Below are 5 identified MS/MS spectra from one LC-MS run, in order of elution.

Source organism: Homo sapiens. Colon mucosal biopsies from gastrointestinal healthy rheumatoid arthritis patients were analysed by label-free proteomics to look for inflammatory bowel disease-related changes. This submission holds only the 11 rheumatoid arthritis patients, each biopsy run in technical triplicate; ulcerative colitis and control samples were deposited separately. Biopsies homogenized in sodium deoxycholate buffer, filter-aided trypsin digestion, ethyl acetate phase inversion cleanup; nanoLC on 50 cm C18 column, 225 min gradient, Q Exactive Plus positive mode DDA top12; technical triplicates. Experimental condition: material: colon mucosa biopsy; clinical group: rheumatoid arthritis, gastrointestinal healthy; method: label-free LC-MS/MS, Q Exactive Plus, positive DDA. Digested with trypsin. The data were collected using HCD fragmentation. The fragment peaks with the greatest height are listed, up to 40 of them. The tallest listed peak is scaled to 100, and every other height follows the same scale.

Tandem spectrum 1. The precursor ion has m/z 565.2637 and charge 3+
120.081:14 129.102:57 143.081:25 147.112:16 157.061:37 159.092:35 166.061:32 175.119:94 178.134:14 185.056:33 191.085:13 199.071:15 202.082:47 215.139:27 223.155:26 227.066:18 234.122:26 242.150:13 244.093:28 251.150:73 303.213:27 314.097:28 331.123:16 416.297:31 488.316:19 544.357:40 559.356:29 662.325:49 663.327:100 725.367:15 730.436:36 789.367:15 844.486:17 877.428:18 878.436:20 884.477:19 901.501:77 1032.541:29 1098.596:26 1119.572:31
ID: SNEDQSMGNWQIKR selected as M+1 - 90%
Fragment assignments:
| m/z | ion |
|---|---|
| 175.119 | y1 |
| 303.213 | y2 |
| 416.297 | y3 |
| 544.357 | y4 |
| 730.436 | y5 |
| 844.486 | y6 |
| 901.501 | y7 |
| 1032.541 | y8 |
| 1119.572 | y9 |
| 202.082 | b2 |
| 331.123 | b3 |
| 884.477 | y7-NH3 |
| 185.056 | b2-NH3 |
| 314.097 | b3-NH3 |
| 242.150 | int QI |
| 244.093 | int NE |
| 159.092 | imm. W |

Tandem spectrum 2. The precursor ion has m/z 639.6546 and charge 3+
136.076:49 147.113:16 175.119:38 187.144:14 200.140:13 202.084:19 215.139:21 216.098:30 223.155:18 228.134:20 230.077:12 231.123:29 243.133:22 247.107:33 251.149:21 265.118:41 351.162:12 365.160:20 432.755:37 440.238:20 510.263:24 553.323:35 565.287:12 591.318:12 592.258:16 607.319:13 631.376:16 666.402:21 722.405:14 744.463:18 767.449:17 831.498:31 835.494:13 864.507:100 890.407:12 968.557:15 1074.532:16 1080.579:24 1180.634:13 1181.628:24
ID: EYSQNLTSEPTLLQHR selected as M+1 - 90%
Fragment assignments:
| m/z | ion |
|---|---|
| 175.119 | y1 |
| 440.238 | y3 |
| 553.323 | y4 |
| 666.402 | y5 |
| 767.449 | y6 |
| 864.507 | y7 |
| 432.755 | y7(2+) |
| 1080.579 | y9 |
| 1181.628 | y10 |
| 591.318 | y10(2+) |
| 265.118 | a2 |
| 187.144 | int LT-CO |
| 200.140 | int NL-CO |
| 215.139 | int LT |
| 216.098 | int SQ |
| 228.134 | int NL |
| 136.076 | imm. Y |

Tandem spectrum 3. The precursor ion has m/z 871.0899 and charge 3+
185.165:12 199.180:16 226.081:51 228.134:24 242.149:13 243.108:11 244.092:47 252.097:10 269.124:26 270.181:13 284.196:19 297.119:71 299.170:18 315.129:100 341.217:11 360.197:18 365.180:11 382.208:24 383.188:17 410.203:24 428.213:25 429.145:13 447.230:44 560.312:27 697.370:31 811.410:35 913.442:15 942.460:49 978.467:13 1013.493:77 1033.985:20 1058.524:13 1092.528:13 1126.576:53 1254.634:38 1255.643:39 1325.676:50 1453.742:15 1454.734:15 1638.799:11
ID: ENALVQMADANQAQLAMNHLSGQR selected as M+1 - 90%
Fragment assignments:
| m/z | ion |
|---|---|
| 360.197 | y3 |
| 447.230 | y4 |
| 560.312 | y5 |
| 697.370 | y6 |
| 811.410 | y7 |
| 942.460 | y8 |
| 1013.493 | y9 |
| 1126.576 | y10 |
| 1254.634 | y11 |
| 1325.676 | y12 |
| 1453.742 | y13 |
| 1638.799 | y15 |
| 978.467 | y18(2+) |
| 244.092 | b2 |
| 315.129 | b3 |
| 428.213 | b4 |
| 1033.985 | y19-NH3(2+) |
| 226.081 | b2-H2O |
| 297.119 | b3-H2O |
| 410.203 | b4-H2O |
| 228.134 | int VQ |
| 242.149 | int QL |
| 243.108 | int NQ |
| 284.196 | int ALV |
| 299.170 | int NAL |
| 341.217 | int LVQ |
| 1255.643 | y11 13C |
| 1454.734 | y13 13C |

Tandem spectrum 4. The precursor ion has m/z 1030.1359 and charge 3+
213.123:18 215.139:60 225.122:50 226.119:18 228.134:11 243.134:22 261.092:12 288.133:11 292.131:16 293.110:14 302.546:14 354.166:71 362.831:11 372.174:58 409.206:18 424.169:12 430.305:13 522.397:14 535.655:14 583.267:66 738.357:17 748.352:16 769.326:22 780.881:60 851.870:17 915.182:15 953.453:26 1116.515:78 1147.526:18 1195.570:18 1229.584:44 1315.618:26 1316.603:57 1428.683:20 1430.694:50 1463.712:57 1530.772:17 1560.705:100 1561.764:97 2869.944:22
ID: EIEMYQGAAQYENPPHIYALADNMYR selected as M+1 - 85%
Fragment assignments:
| m/z | ion |
|---|---|
| 583.267 | y4 |
| 769.326 | y6 |
| 953.453 | y8 |
| 1116.515 | y9 |
| 1229.584 | y10 |
| 1463.712 | y12 |
| 780.881 | y13(2+) |
| 1147.526 | y20(2+) |
| 243.134 | b2 |
| 372.174 | b3 |
| 1195.570 | b21(2+) |
| 225.122 | b2-H2O |
| 354.166 | b3-H2O |
| 215.139 | a2 |
| 261.092 | int EM |
| 292.131 | int YQ |

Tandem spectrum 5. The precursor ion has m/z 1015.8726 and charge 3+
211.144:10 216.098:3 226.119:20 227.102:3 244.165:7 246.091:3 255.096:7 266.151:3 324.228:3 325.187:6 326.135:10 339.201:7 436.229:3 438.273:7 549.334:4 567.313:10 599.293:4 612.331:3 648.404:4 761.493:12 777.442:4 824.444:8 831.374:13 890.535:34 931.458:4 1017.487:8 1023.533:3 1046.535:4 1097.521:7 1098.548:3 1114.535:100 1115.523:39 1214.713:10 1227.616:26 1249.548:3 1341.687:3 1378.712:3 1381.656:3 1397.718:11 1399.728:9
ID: LPLPQLVEPQVSTNMGILPSVTMYNFR selected as M+1 - 90%
Fragment assignments:
| m/z | ion |
|---|---|
| 436.229 | y3 |
| 599.293 | y4 |
| 831.374 | y6 |
| 1017.487 | y8 |
| 1114.535 | y9 |
| 1227.616 | y10 |
| 1397.718 | y12 |
| 211.144 | b2 |
| 324.228 | b3 |
| 549.334 | b5 |
| 761.493 | b7 |
| 890.535 | b8 |
| 1214.713 | b11 |
| 216.098 | int TN |
| 226.119 | int PQ |
| 227.102 | int EP |
| 246.091 | int NM |
| 325.187 | int PQV |
| 339.201 | int LPQ |
| 438.273 | int PQLV |
| 567.313 | int PQLVE |
| 648.404 | int PLPQLV |